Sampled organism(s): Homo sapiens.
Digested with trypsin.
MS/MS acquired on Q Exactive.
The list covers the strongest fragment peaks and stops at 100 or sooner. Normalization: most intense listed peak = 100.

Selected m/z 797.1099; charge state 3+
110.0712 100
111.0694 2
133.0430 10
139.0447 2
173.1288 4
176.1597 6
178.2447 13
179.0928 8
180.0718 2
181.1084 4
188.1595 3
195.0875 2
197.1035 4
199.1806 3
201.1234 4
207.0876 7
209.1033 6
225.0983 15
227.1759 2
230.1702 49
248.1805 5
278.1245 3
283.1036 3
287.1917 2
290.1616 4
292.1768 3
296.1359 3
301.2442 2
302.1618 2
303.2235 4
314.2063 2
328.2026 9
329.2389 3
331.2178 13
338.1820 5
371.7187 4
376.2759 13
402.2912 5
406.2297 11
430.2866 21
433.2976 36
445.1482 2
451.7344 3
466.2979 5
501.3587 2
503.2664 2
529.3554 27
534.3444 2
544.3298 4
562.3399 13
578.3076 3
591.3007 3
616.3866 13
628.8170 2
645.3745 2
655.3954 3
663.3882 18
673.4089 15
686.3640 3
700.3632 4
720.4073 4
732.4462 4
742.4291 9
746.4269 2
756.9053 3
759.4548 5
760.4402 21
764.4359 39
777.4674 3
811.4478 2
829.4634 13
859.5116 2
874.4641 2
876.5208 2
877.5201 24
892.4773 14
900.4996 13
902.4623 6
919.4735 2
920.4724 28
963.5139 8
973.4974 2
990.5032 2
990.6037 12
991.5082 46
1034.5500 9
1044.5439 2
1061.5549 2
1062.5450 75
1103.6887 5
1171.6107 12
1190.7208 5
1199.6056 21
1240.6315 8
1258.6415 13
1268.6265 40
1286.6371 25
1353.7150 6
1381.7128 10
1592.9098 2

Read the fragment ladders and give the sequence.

Precursor record: m/z 797.1099 | charge 3+ | neutral mass 2388.308 Da.

y-ion series, C-terminus onward, starting at 19.018 (water plus a proton):
y1 376.2759: +357.2581 = K(+229.16)
y2 433.2976: +57.0217 = G
y3 562.3399: +129.0423 = E
y4 663.3882: +101.0483 = T
y5 764.4359: +101.0477 = T
y6 877.5201: +113.0842 = L/I
y7 990.6037: +113.0836 = L/I
y8 1103.6887: +113.0850 = L/I
y9 1190.7208: +87.0321 = S
MH+ - last y ion: 1198.59 = a gap (residues unknown)

b ladder, read from the N-terminal end, beginning with a proton (1.007):
b1 331.2178: +330.2105 = T with the terminal +229.16
b2 430.2866: +99.0688 = V
b3 529.3554: +99.0688 = V
b4 616.3866: +87.0312 = S
b5 673.4089: +57.0223 = G
b6 760.4402: +87.0313 = S
b7 920.4724: +160.0322 = C(+57.02)
b8 991.5082: +71.0358 = A
b9 1062.5450: +71.0368 = A
b10 1199.6056: +137.0606 = H
b11 1286.6371: +87.0315 = S

It matches [TMT6plex]-TVVSGSC[Carbamidomethyl]AAHSLLITTEGK[TMT6plex], which is 2388.309 Da by calculation. The ladders do not distinguish L from I.

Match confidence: 99%
Fragment matches:
mz,ion
376.2759,y1 +K[TMT6plex]
433.2976,y2 +G
562.3399,y3 +E
663.3882,y4 +T
764.4359,y5 +T
877.5201,y6 +I
990.6037,y7 +L
1103.6887,y8 +L
1190.7208,y9 +S
331.2178,b1 +[TMT6plex]-T
430.2866,b2 +V
529.3554,b3 +V
616.3866,b4 +S
673.4089,b5 +G
760.4402,b6 +S
920.4724,b7 +C[Carbamidomethyl]
991.5082,b8 +A
1062.5450,b9 +A
1199.6056,b10 +H
1286.6371,b11 +S
700.3632,b12²⁺ +L
756.9053,b13²⁺ +L
544.3298,y3-H2O
645.3745,y4-H2O
746.4269,y5-H2O
859.5116,y6-H2O
655.3954,b5-H2O
742.4291,b6-H2O
902.4623,b7-H2O
973.4974,b8-H2O
1044.5439,b9-H2O
591.3007,b10-H2O²⁺
1268.6265,b11-H2O
1381.7128,b12-H2O
303.2235,a1
402.2912,a2
501.3587,a3
732.4462,a6
892.4773,a7
963.5139,a8
1034.5500,a9
1171.6107,a10
1258.6415,a11
173.1288,int SL-CO
181.1084,int AH-CO
197.1035,int HS-CO
199.1806,int LL-CO
201.1234,int SL
207.0876,int HS-H2O
209.1033,int AH
225.0983,int HS
227.1759,int LL
278.1245,int AHS-H2O
296.1359,int AHS
314.2063,int SLL
338.1820,int HSL
110.0712,immonium H
133.0430,immonium C(cam)
230.1702,tag ion